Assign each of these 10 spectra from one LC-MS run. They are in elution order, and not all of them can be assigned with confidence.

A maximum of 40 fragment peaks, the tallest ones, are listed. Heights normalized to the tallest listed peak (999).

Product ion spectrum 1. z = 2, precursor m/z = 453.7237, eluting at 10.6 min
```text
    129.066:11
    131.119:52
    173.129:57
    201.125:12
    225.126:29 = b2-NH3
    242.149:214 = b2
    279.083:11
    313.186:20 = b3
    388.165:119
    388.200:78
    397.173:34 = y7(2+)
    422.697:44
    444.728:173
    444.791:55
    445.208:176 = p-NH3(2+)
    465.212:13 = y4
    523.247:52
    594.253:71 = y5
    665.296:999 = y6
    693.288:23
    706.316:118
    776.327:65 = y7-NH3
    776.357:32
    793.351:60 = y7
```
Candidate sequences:
- IQAESGC[+71.0371]K (prob. 0.90)
From protein: Far upstream element-binding protein 3 (FUBP3, Q96I24); Measured neutral mass: 905.433 Da

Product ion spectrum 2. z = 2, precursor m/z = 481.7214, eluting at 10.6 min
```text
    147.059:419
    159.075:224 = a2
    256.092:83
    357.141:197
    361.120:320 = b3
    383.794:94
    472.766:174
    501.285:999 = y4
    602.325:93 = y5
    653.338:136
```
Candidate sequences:
- GEC[+71.0371]TPTQR (prob. 0.90)
From protein: Nuclear pore membrane glycoprotein 210 (NUP210, Q8TEM1); Measured neutral mass: 961.428 Da

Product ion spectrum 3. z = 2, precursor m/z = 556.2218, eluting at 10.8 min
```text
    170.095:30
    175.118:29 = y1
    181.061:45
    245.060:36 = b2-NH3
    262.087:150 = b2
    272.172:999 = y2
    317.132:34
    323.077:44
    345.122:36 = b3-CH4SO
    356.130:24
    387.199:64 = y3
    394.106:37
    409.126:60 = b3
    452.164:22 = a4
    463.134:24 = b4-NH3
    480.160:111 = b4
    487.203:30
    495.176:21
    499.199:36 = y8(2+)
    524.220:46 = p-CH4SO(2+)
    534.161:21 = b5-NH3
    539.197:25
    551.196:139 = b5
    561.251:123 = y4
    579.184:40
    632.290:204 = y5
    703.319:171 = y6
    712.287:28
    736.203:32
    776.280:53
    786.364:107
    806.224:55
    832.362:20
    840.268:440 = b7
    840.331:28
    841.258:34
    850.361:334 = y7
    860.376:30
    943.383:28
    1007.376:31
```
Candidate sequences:
- NM[+15.9949]M[+15.9949]AAC[+71.0371]DPR (prob. 0.90)
Measured neutral mass: 1110.429 Da

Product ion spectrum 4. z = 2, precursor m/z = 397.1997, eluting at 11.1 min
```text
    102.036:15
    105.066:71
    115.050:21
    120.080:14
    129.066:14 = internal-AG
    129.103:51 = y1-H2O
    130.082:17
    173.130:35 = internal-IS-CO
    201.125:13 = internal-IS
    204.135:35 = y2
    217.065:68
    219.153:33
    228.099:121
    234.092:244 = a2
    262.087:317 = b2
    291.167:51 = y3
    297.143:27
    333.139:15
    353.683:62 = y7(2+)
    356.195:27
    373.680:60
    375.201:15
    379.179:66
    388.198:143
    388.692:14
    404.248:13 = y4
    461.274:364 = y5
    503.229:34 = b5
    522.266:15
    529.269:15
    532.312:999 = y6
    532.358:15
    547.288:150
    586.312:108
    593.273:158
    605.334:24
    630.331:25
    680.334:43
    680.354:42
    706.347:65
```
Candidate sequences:
- SC[+71.0371]AGISGK (prob. 0.90)
Measured neutral mass: 792.385 Da

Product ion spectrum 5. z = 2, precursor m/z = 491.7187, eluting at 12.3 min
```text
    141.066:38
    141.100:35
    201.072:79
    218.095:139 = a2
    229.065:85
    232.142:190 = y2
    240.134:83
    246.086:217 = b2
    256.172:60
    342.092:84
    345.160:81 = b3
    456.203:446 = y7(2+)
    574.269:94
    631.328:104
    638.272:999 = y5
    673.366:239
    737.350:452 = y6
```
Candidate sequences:
- AC[+71.0371]VMM[+15.9949]QGR (prob. 0.65)
- AC[+71.0371]VM[+15.9949]MQGR (prob. 0.25)
From protein: Purine nucleoside phosphorylase (PNP, P00491); Measured neutral mass: 981.423 Da

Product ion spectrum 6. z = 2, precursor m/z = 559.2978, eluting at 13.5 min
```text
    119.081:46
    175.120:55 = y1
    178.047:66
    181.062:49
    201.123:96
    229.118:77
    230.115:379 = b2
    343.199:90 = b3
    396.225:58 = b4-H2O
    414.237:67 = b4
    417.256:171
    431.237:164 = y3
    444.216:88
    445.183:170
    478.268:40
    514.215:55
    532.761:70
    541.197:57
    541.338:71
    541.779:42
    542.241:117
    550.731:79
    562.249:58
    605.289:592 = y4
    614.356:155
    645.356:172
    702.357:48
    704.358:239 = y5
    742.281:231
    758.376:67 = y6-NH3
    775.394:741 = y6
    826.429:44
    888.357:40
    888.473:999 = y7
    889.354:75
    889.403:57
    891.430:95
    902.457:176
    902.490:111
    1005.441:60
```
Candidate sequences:
- TQLAVC[+71.0371]QQR (prob. 0.90)
From protein: Peptidyl-prolyl cis-trans isomerase FKBP4 (FKBP4, Q02790); Measured neutral mass: 1116.581 Da

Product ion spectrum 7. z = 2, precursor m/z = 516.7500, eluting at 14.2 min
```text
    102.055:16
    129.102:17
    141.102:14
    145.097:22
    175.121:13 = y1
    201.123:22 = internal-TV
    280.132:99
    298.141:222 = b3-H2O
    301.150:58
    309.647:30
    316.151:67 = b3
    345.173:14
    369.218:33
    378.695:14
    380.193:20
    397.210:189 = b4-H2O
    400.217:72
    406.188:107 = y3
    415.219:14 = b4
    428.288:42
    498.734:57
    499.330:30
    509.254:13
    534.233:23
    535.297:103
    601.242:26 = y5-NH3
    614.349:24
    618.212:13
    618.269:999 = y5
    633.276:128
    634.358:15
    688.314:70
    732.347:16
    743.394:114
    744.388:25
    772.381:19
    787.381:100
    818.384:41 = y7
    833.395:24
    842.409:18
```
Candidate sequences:
- [+42.0106]-ATTVPDGC[+71.0371]R (prob. 0.90)
From protein: Retinoic acid-induced protein 3 (GPRC5A, Q8NFJ5); Measured neutral mass: 1031.485 Da

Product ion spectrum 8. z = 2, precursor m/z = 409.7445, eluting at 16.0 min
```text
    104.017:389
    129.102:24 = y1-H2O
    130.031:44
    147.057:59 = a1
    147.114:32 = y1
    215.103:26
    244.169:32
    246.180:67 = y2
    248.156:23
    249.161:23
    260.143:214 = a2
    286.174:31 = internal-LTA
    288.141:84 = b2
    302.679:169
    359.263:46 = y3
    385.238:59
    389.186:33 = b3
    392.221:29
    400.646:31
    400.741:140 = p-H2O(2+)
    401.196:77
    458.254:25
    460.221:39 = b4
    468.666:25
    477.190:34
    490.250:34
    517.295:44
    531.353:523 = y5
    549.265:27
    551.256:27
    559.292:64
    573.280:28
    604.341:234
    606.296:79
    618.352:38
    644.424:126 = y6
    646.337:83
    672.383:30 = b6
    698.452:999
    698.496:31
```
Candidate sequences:
- C[+71.0371]LTAIVK (prob. 0.90)
From protein: Annexin A1 (ANXA1, P04083); Measured neutral mass: 817.474 Da

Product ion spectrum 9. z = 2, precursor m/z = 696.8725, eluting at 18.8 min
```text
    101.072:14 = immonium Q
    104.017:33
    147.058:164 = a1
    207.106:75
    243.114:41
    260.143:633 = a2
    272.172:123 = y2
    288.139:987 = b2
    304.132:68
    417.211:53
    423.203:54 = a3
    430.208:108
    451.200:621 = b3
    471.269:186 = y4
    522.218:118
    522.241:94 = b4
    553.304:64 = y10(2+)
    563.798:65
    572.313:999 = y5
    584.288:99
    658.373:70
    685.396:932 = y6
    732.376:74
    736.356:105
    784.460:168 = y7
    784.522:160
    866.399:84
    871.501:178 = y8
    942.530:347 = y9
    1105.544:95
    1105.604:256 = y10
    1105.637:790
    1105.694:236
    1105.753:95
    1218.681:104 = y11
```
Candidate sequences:
- C[+71.0371]LYASVLTAQPR (prob. 0.90)
From protein: Elongation factor 2 (EEF2, P13639); Measured neutral mass: 1391.730 Da

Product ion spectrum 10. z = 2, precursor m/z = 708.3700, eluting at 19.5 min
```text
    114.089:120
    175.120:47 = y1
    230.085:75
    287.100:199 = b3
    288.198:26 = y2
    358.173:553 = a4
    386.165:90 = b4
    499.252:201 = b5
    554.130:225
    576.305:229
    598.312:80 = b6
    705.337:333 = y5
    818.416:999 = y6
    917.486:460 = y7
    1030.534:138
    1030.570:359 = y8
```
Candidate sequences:
- GNDVLVIEC[+71.0371]NLR (prob. 0.90)
From protein: Carbamoyl-phosphate synthase [ammonia], mitochondrial (CPS1, P31327); Measured neutral mass: 1414.725 Da

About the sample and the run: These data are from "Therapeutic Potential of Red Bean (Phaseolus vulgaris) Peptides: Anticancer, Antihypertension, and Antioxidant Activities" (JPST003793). The analysed material came from Homo sapiens. Conditions of this sample: strain: SiHa (cervical carcinoma); material: cells; treatment: RB-8 peptide (LIIPATSTKFL); dose: 490.625 µg/mL; time: 24 h; medium: DMEM with 10% fetal bovine serum; method: nanoLC-Q-TOF shotgun proteomics. Peptides were produced with trypsin as the protease.